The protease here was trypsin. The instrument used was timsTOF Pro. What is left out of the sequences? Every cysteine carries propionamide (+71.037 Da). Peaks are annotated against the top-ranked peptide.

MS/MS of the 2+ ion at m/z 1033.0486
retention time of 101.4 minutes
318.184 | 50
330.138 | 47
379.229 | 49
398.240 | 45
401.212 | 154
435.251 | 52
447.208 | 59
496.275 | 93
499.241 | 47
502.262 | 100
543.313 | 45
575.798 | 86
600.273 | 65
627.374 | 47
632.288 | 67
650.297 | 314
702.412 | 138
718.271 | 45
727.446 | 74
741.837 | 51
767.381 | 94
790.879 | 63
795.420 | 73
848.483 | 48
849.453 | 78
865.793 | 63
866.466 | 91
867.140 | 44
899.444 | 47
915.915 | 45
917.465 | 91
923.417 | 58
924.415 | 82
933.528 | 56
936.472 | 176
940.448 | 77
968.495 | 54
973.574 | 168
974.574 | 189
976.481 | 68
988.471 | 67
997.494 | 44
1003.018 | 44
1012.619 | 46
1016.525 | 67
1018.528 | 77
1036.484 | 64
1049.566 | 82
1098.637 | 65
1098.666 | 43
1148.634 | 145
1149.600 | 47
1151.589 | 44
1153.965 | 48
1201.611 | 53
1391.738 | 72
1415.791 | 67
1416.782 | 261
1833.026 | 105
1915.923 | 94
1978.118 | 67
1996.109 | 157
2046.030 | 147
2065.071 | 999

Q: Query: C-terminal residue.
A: R, arginine.

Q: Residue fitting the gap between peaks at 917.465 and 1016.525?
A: Gap: 99.060 | Match: valine (V) | Residue mass: 99.068

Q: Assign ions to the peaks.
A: y3 (401.212), y4 (502.262), y7 (849.453), y8 (936.472), y9 (1049.566), y10 (1148.634), y13 (1415.791), y14^2 (795.420), b3 (318.184), b6 (650.297), b9 (917.465), b10 (1016.525), b6-18 (632.288), b9-18 (899.444), prec (2065.071)

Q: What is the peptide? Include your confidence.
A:
- LFGASCPVAVLSSFLTPER	99%

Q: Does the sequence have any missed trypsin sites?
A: No.

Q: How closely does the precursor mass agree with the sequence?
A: The m/z should be 1033.0430 in theory, so the error is +5.4 ppm.

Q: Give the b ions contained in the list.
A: b3, b6, b9 and b10.

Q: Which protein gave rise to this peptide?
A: Alpha-mannosidase 2C1 (MAN2C1, Q9NTJ4), residues 35 to 53.